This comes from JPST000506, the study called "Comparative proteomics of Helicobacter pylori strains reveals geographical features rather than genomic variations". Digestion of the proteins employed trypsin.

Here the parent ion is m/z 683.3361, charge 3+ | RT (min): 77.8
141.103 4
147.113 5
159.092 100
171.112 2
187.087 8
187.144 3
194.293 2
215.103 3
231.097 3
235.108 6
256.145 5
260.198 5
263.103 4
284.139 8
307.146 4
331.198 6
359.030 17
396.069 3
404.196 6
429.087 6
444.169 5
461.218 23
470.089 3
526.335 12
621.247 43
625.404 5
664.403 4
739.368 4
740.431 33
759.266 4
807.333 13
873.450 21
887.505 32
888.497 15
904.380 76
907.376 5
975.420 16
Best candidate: (+57.02)-KGVALVDFWAPWC(+57.02)GPC(+57.02)K [likely]
Measured neutral mass: 2046.986 Da
Ions assigned:
m/z 147.113: y1
m/z 307.146: y2
m/z 404.196: y3
m/z 461.218: y4
m/z 621.247: y5
m/z 807.333: y6
m/z 904.380: y7
m/z 975.420: y8
m/z 526.335: b5
m/z 625.404: b6
m/z 740.431: b7
m/z 887.505: b8
m/z 171.112: int. VA
m/z 215.103: int. VD
m/z 235.108: int. DF-CO
m/z 256.145: int. PW-CO
m/z 263.103: int. DF
m/z 284.139: int. PW
m/z 444.169: int. PWC(+57.02)
m/z 159.092: immonium W